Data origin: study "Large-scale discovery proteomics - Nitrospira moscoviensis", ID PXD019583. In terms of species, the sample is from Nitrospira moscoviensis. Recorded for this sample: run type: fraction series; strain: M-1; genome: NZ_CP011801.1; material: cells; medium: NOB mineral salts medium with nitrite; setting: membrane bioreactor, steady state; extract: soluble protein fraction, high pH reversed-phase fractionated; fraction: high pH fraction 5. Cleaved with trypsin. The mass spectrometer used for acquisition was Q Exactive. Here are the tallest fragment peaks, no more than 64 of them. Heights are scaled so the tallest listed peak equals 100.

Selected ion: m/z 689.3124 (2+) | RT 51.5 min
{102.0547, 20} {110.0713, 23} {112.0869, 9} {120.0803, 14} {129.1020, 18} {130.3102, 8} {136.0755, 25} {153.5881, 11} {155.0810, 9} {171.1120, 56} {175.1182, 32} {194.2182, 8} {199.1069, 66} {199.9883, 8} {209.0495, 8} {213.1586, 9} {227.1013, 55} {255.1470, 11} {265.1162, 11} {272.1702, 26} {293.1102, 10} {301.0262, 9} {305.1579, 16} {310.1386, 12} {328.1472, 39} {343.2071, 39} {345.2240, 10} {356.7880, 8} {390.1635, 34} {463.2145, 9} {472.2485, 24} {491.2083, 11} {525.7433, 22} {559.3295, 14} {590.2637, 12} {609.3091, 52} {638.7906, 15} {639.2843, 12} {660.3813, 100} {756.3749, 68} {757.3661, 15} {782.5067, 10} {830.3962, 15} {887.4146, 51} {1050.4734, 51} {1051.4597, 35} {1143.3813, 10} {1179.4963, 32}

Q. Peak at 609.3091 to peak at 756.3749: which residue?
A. The gap equals 147.0658 and corresponds to phenylalanine (F), which has a residue mass of 147.0684.

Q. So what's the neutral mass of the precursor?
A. 1376.610 Da, obtained as 2 × (m/z − 1.00728).

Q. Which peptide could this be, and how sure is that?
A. TPEYMFHEAPR 99%

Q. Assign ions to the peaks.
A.
ion	m/z
y6	756.3749
b2	199.1069
a2	171.1120
int(PE)	227.1013
y5	609.3091
y8	1050.4734
y7	887.4146
y3	343.2071
b3	328.1472
int(PEY)	390.1635
y1	175.1182
y2	272.1702
immonium Y	136.0755
y4	472.2485
immonium H	110.0713
y8++	525.7433
immonium E	102.0547
y5++	305.1579
y10++	638.7906
immonium F	120.0803
b3-H2O	310.1386
y9++	590.2637
b4	491.2083
y2-NH3	255.1470
int(EY-CO)	265.1162
int(EY)	293.1102
immonium R-NH3	112.0869
a4	463.2145